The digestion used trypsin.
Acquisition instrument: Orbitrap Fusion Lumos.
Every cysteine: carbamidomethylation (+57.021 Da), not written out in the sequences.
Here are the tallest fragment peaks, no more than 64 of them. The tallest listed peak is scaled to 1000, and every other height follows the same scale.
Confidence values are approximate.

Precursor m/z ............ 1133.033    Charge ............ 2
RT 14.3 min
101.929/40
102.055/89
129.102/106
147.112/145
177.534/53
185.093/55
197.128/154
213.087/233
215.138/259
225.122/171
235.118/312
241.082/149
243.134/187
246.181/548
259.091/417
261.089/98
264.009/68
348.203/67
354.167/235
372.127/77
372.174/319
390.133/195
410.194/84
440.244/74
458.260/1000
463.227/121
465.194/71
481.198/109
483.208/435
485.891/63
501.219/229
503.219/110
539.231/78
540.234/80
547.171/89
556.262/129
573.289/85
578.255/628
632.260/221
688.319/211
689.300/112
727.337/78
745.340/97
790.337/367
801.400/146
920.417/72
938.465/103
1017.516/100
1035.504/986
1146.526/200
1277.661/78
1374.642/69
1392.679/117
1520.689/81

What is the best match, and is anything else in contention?
ELEEMIENLEPHIDDPDVK
Assignment confidence: 99%

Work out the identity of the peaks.
mz,ion
102.055,a1
129.102,y1-H2O
147.112,y1
185.093,internal-DP-CO
213.087,internal-DP
215.138,a2
225.122,b2-H2O
235.118,internal-PH
241.082,internal-EE-H2O
243.134,b2
246.181,y2
259.091,internal-EE
261.089,internal-EM
348.203,internal-PHI
354.167,b3-H2O
372.174,b3
390.133,internal-EEM
440.244,y4-H2O
458.260,y4
463.227,internal-PHID
483.208,b4-H2O
501.219,b4
503.219,internal-LEEM
556.262,y5-NH3
573.289,y5
578.255,internal-PHIDD
632.260,b5
688.319,y6
727.337,b6-H2O
745.340,b6
801.400,y7
938.465,y8
1017.516,y9-H2O
1035.504,y9
1146.526,y10-H2O
1277.661,y11
1374.642,y12-NH3

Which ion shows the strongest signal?
The identity of the m/z 458.260 peak is y4: the last 4 residues (PDVK), charge 1+.

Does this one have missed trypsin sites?
No site was missed.

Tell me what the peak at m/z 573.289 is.
m/z: 573.289 | Ion: y5 | Description: the last 5 residues (DPDVK), charge 1+

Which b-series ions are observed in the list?
b2, b3, b4, b5 and b6.